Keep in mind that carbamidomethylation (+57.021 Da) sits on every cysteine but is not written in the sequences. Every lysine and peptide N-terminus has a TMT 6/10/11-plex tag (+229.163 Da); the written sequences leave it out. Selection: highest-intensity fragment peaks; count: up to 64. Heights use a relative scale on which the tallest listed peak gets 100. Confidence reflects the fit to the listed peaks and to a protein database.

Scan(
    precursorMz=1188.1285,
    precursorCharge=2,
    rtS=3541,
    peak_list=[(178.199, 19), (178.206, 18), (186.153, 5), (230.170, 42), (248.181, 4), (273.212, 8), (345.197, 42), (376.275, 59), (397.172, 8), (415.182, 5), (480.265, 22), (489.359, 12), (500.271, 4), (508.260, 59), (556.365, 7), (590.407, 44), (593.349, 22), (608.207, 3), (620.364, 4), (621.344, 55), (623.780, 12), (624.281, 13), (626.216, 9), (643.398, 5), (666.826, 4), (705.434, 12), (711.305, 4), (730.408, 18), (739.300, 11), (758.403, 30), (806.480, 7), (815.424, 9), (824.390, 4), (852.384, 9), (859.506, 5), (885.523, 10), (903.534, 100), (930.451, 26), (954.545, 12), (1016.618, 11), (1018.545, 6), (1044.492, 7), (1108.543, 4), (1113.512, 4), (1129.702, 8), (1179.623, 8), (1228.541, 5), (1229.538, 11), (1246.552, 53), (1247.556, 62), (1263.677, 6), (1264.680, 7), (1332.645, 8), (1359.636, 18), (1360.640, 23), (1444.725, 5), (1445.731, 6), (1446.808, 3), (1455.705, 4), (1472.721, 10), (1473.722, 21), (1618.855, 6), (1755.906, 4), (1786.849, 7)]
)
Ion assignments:
m/z 376.275: y(1) +K
m/z 489.359: y(2) +I
m/z 590.407: y(3) +T
m/z 705.434: y(4) +D
m/z 806.480: y(5) +T
m/z 903.534: y(6) +P
m/z 1016.618: y(7) +I
m/z 1129.702: y(8) +I
m/z 345.197: b(1) +D
m/z 508.260: b(2) +Y
m/z 621.344: b(3) +L
m/z 758.403: b(4) +H
m/z 815.424: b(5) +G
m/z 930.451: b(6) +D
m/z 1044.492: b(7) +N
m/z 1246.552: b(9) +SD
m/z 623.780: b(9)²⁺
m/z 1359.636: b(10) +I
m/z 1472.721: b(11) +I
m/z 885.523: y(6)-H2O
m/z 1113.512: b(8)-H2O
m/z 1228.541: b(9)-H2O
m/z 1455.705: b(11)-NH3
m/z 480.265: a(2)
m/z 593.349: a(3)
m/z 730.408: a(4)
m/z 1444.725: a(11)
m/z 1179.623: precursor-NH3²⁺
m/z 415.182: int(PTDT)
m/z 230.170: cleaved tag
m/z 624.281: b(9)²⁺ M+1
m/z 1247.556: b(9) M+1
m/z 1360.640: b(10) M+1
m/z 1445.731: a(11) M+1
Peptide call: DYLHGDNSDIIPTDTIK
Est. probability: 99%
Modifications: only the fixed ones
Elemental formula: C99[13C]8H169N23[15N]2O35
Error: +0.1 ppm
Bonds covered: 15 of 16
From protein: Uricase (Uox, P25688)
Measured neutral mass: 2374.242 Da

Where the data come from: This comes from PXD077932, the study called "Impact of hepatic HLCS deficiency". Organism: Mus musculus. Recorded for this sample: run type: fraction series; material: liver; genotype: Hlcs floxed; time: 24 h fasted; tmt mix: eGFP-injected control and iCre-injected Hlcs liver knockout; fraction: 14. Enzyme used for proteolysis: trypsin. Spectra from Orbitrap Fusion Lumos, fragmentation method HCD.